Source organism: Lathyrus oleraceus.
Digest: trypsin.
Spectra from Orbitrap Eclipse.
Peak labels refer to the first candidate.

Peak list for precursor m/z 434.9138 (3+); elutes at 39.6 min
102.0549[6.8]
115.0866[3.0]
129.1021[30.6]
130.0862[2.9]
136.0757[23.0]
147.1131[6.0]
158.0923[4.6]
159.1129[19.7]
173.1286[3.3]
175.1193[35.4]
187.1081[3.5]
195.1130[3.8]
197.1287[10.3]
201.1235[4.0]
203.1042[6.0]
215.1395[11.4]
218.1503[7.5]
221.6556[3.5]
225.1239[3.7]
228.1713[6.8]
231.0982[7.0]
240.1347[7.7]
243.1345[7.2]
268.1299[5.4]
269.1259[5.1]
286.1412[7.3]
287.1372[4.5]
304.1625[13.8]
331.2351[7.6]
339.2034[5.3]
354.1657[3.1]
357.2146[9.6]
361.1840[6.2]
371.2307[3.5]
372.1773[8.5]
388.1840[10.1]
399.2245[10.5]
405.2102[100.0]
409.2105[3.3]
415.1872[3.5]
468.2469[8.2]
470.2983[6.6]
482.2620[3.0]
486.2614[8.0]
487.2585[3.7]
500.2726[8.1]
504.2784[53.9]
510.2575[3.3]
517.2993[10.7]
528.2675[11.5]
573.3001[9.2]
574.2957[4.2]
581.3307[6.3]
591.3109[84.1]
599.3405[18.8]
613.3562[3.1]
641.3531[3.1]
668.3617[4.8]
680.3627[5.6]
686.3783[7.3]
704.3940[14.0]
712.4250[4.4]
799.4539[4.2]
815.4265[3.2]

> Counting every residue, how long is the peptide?
It contains 11 residues.

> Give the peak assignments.
175.1193 → y1
304.1625 → y2
405.2102 → y3
504.2784 → y4
591.3109 → y5
704.3940 → y6
228.1713 → b2
357.2146 → b3
470.2983 → b4
599.3405 → b5
712.4250 → b6
799.4539 → b7
158.0923 → y1-NH3
287.1372 → y2-NH3
388.1840 → y3-NH3
573.3001 → y5-H2O
686.3783 → y6-H2O
815.4265 → y7-H2O
339.2034 → b3-H2O
581.3307 → b5-H2O
159.1129 → internal SV-CO
173.1286 → internal LS-CO
187.1081 → internal SV
201.1235 → internal LS
203.1042 → internal TE-CO
215.1395 → internal EI-CO
225.1239 → internal EI-H2O
231.0982 → internal TE
243.1345 → internal EI
354.1657 → internal EIE-H2O
371.2307 → internal KEI
372.1773 → internal EIE
500.2726 → internal KEIE
102.0549 → immonium E

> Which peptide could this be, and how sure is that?
VKEIELSVTER
Match confidence: firm

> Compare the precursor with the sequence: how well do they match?
The calculated m/z comes out at 434.9136, for an error of +0.4 ppm.